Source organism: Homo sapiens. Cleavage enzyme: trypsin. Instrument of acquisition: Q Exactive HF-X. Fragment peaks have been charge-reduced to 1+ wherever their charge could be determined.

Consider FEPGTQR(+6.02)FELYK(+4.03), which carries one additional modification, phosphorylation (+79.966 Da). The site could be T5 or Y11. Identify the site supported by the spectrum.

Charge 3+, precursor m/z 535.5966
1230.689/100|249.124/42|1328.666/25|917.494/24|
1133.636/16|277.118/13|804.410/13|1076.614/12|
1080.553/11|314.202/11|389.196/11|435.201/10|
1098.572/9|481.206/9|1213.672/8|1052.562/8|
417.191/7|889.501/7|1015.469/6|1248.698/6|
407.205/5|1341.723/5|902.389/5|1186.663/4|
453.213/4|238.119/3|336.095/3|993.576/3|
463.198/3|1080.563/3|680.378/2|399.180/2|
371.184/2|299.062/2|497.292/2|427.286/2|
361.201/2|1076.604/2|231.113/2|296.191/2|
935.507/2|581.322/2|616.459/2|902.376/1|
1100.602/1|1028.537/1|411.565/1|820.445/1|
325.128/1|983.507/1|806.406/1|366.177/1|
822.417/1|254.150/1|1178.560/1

The site is T5: FEPGT(+79.97)QR(+6.02)FELYK(+4.03). T5 fits y2 at 314.202, b7 at 902.389 and y7 at 993.576; the alternative, Y11, fails to.

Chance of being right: 0.99
What each peak is:
ion	m/z
a2	249.124
b2	277.118
y2-H2O	296.191
y2	314.202
PGT(+79.97) internal	336.095
y3	427.286
y7++	497.292
b7-H3PO4	804.410
b7	902.389
y7	993.576
y8-H3PO4	1076.614
y9-H3PO4	1133.636
y10-H3PO4	1230.689
y10	1328.666